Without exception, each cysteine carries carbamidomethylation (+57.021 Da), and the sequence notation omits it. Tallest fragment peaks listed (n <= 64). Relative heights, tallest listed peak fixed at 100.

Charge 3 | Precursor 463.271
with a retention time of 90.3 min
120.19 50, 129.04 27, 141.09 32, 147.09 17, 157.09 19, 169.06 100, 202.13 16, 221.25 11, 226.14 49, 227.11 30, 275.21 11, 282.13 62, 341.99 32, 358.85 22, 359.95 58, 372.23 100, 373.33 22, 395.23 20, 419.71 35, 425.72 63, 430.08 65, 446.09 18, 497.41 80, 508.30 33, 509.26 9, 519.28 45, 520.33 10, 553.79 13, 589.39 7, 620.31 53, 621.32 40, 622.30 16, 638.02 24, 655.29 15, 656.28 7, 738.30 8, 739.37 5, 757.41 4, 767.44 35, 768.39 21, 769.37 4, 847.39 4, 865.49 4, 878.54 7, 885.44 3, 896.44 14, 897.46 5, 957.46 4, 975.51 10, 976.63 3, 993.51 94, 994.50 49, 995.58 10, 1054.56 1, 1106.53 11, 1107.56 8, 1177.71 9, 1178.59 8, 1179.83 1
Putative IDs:
* IPALPEFTFPKK - secure, 99%
Modified residues: none
Molecular formula: C69H106N14O16
Intensity explained: 56%
From protein: Apolipoprotein Bb, tandem duplicate 1 isoform X1 (apobb.1, A0A8M2B7H0)
Residues: 1207-1218
Organism: Danio rerio
Ions assigned:
120.19 F immonium
129.04 y1-H2O
147.09 y1
275.21 y2
282.13 b3
372.23 y3
373.33 y3 iso1
395.23 b4
425.72 y11(3+)
497.41 y8(2+)
519.28 y4
520.33 y4 iso1
553.79 y9(2+)
589.39 y10(2+)
620.31 y5
638.02 y11(2+)
767.44 y6
878.54 y7-H2O
896.44 y7
897.46 y7 iso1
975.51 y8-H2O
976.63 y8-H2O iso1
993.51 y8
994.50 y8 iso1
1106.53 y9
1107.56 y9 iso1
1177.71 y10
1178.59 y10 iso1

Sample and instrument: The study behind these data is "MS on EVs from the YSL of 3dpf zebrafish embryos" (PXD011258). Material from Danio rerio was analysed. The proteins were cleaved with trypsin. Acquisition details: instrument LTQ Orbitrap, fragmentation HCD. Fragments were measured at unit resolution, so match them within 0.5 m/z.